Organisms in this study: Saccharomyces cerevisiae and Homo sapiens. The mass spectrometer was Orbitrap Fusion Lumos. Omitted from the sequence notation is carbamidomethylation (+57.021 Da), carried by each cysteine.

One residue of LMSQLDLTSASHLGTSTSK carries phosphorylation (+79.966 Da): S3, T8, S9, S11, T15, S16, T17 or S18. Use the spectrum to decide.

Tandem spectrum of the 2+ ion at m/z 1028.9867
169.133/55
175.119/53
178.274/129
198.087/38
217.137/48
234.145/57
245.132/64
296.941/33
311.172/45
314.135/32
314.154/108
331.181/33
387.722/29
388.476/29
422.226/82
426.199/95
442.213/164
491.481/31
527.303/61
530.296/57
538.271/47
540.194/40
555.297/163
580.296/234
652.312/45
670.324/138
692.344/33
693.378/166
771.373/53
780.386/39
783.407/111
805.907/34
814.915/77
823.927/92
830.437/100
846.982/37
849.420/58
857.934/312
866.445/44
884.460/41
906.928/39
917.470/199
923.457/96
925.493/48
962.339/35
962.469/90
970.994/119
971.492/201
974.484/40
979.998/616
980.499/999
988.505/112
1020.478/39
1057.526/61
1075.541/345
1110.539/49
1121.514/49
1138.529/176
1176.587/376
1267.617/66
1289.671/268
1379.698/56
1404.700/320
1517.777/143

So it is S3: LMS[Phospho]QLDLTSASHLGTSTSK. What is seen for y12+ at 1176.587, y13+ at 1289.671 and y14+ at 1404.700 fits S3 and does not fit T8. Supporting ion data: y11+ at 1075.541, y12+ at 1176.587 and y14+ at 1404.700. Fit: S3, not S9. The site that agrees with y11+ at 1075.541, y12+ at 1176.587 and y14+ at 1404.700 is S3 and not S11.

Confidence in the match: 99%
Annotation:
217.137,a2+
234.145,y2+
245.132,b2+
314.154,b3-H3PO4+
422.226,y4+
442.213,b4-H3PO4+
538.271,y11++
540.194,b4+
555.297,b5-H3PO4+
580.296,y6+
670.324,b6-H3PO4+
693.378,y7+
783.407,b7-H3PO4+
814.915,y16-NH3++
830.437,y8+
857.934,y17-H3PO4++
884.460,b8-H3PO4+
906.928,y17++
917.470,y9+
923.457,y18-H3PO4++
971.492,b9-H3PO4+
979.998,parent-H3PO4++
980.499,parent-H3PO4++ 13C
988.505,y10+
1020.478,parent-NH3++
1057.526,y11-H2O+
1075.541,y11+
1176.587,y12+
1289.671,y13+
1379.698,b13-H3PO4+
1404.700,y14+
1517.777,y15+